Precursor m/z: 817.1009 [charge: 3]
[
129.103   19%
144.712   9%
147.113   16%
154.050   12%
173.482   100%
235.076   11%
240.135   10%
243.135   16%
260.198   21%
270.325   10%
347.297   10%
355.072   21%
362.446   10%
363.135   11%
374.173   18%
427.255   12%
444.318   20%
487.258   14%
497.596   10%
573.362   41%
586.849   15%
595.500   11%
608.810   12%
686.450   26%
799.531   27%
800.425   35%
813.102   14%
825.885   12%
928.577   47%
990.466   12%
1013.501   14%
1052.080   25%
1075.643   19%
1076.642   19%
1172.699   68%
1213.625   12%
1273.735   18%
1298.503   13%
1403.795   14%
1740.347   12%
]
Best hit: LSM(ox)SQLNEKETPFELIEALLK
ID confidence: very strong, 99%
Mods: oxidation on M3 | Formula: C109H181N25O36S | Calculated monoisotopic mass: 2448.2822 Da | Precursor mass error: -0.5 ppm | Explained intensity: 55% | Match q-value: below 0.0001 | Order not shown by the fragments: L1-E10, A18-L19
Fragment ions: 129.103 y1-H2O; 147.113 y1; 235.076 internal SM(ox); 243.135 internal EL; 260.198 y2; 363.135 internal M(ox)SQ; 374.173 internal PFE; 427.255 internal LIEA; 444.318 y4; 487.258 internal PFEL; 573.362 y5; 586.849 y10++; 686.450 y6; 799.531 y7; 825.885 b14++; 928.577 y8; 1075.643 y9; 1076.642 y9 isotope; 1172.699 y10; 1273.735 y11

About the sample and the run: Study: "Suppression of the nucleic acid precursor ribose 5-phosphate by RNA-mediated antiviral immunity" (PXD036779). Biological source: Homo sapiens. The study asks how the antiviral kinase PKR changes host glucose metabolism, and proposes that it phosphorylates and inhibits ribose 5-phosphate isomerase A (RPIA). In this proteomics part, split-Venus-tagged RPIA was co-expressed in PKR-suppressed HEK293 cells with either wild-type PKR or kinase-dead PKR (K296R). Complexes were captured by GFP-Trap to map phosphorylated residues. Sample conditions: strain: HEK293 (PKR suppressed); material: cells; time: 48 h after transfection; extract: GFP-Trap pull-down, tryptic digest. The peptides come from proteins digested with trypsin. Mass spectrometer used: Orbitrap Fusion.